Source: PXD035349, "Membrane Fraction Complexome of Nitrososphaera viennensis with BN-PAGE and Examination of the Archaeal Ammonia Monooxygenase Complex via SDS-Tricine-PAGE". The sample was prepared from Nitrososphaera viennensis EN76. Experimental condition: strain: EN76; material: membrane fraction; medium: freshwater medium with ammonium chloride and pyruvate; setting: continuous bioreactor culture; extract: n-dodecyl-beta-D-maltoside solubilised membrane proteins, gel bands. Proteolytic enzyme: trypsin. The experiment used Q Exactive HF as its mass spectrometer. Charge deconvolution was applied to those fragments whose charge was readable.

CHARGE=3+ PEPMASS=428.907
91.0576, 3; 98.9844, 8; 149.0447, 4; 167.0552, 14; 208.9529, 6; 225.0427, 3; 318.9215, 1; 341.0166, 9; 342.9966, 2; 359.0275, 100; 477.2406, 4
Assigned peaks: y4 (477.2406)
Sequences that fit:
  VPWLAGAISSQR, low